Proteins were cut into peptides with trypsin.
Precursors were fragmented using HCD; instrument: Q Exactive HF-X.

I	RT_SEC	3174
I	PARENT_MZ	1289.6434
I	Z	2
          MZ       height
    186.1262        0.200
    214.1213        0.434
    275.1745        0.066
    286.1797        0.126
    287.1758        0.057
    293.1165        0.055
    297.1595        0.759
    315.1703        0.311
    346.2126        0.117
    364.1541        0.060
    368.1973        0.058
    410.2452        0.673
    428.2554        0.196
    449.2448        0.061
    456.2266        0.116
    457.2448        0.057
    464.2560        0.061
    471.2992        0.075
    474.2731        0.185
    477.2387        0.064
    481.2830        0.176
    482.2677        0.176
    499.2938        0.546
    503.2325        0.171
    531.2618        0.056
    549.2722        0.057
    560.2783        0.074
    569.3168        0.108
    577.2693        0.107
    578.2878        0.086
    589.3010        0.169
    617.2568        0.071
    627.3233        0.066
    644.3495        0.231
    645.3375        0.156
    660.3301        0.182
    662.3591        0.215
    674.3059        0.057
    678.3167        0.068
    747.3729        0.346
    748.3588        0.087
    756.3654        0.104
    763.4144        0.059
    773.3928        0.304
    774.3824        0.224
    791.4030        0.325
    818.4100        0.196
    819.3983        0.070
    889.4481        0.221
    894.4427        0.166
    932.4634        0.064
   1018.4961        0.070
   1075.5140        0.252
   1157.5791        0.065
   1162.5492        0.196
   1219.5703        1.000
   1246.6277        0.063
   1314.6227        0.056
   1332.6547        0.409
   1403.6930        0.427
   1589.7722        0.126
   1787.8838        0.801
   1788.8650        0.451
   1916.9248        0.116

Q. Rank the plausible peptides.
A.
1) NVTIAYEPTWAIGSGEAASADQAQK | 99%

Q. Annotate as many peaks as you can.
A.
y2: 275.1745
y3: 346.2126
y4: 474.2731
y5: 589.3010
y7: 747.3729
y8: 818.4100
y9: 889.4481
y10: 1018.4961
y11: 1075.5140
y12: 1162.5492
y13: 1219.5703
y14: 1332.6547
y15: 1403.6930
y16: 1589.7722
y18: 1787.8838
y18 2+: 894.4427
y19: 1916.9248
b2: 214.1213
b3: 315.1703
b4: 428.2554
b5: 499.2938
b6: 662.3591
b7: 791.4030
b11: 1246.6277
y4-NH3: 457.2448
b3-H2O: 297.1595
b4-H2O: 410.2452
b5-H2O: 481.2830
b5-NH3: 482.2677
b6-H2O: 644.3495
b6-NH3: 645.3375
b7-H2O: 773.3928
b7-NH3: 774.3824
b10-H2O: 1157.5791
a2: 186.1262
a3: 287.1758
a5: 471.2992
internal TIA: 286.1797
internal YE: 293.1165
internal AYE: 364.1541
internal TIAY: 449.2448
internal PTWA: 456.2266
internal IAYE: 477.2387
internal PTWAI: 569.3168

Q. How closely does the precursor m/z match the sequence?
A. The error is +14.6 ppm, given a calculated m/z of 1289.6246.

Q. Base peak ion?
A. m/z 1219.5703 is y13: the last 13 residues (GSGEAASADQAQK), charge 1+.

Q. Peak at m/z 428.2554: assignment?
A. Assignment for m/z 428.2554: b4, i.e. the first 4 residues (NVTI), charge 1+.

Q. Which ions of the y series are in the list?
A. y2, y3, y4, y5, y7, y8, y9, y10, y11, y12, y13, y14, y15, y16, y18 and y19.